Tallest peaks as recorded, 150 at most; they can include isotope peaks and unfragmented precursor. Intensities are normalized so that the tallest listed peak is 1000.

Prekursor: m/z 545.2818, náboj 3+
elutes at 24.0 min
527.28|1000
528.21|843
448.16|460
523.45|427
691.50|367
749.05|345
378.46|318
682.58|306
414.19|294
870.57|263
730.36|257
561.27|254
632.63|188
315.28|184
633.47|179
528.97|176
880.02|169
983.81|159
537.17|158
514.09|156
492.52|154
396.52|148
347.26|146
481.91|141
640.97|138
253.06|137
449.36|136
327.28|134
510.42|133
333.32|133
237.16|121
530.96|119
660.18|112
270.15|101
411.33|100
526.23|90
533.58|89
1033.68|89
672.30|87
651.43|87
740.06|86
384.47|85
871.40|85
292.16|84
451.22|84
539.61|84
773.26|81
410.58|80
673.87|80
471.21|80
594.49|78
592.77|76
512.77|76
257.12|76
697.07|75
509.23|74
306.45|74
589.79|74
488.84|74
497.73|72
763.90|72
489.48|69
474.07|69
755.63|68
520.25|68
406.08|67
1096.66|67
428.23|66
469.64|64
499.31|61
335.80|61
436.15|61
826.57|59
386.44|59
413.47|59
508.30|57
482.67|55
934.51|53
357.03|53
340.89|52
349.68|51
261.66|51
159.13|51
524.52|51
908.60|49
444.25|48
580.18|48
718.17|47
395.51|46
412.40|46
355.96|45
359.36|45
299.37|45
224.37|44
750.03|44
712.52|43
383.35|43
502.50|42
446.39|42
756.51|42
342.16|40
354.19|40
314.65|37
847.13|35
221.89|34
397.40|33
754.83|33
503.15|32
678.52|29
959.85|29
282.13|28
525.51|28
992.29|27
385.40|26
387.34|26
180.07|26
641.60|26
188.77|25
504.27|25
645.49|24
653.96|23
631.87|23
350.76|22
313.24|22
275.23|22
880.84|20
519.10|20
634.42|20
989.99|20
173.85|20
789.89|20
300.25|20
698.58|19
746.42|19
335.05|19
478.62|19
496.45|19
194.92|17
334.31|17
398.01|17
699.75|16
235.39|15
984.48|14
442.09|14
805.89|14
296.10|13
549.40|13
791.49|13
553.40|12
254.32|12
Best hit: HDTPSIIDGHIVSSR
Estimated probability: 0.99
Modified residues: none
Error: +1.0 ppm
Matched intensity: 29%
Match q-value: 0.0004
Taxon: Acetobacterium wieringae
Measured neutral mass: 1632.824 Da
Specificity: one end was not made by the enzyme
Peak identities: y4 = 448.16, y13²⁺ = 691.50, y14²⁺ = 749.05, y7²⁺ = 378.46, y13-H2O²⁺ = 682.58, y8 = 870.57, b14²⁺ = 730.36, y5 = 561.27, b10²⁺ = 537.17, y9²⁺ = 492.52, b11³⁺ = 396.52, y12²⁺ = 640.97, b2 = 253.06, y4+i = 449.36, b6 = 651.43, y14-H2O²⁺ = 740.06, y8+i = 871.40, b4 = 451.22, parent-H2O³⁺ = 539.61, y10 = 1096.66, b3 = 354.19

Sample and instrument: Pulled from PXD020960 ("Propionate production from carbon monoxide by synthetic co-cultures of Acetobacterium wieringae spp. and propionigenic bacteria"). Organisms in this study: Acetobacterium wieringae and Anaerotignum neopropionicum DSM 3847. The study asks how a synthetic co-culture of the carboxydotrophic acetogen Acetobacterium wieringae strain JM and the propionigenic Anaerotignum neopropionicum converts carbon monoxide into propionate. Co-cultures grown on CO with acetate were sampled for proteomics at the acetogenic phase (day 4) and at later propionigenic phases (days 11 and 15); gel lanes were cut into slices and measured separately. Sample conditions: strain: Acetobacterium wieringae strain JM + Anaerotignum neopropionicum DSM 3847; material: cell pellet; treatment: carbon monoxide with 20 mM acetate; medium: basal medium with 1 mM formate, 0.1 g/L yeast extract, 20 mM acetate, CO/N2/CO2 (50:30:20) headspace; time: day 15; extract: SDS lysate, in-gel trypsin digest; fraction: gel slice 4. Digestion: trypsin. The instrument in this experiment was LTQ Orbitrap; ions were fragmented by CID. Fragment tolerance: 0.5 m/z.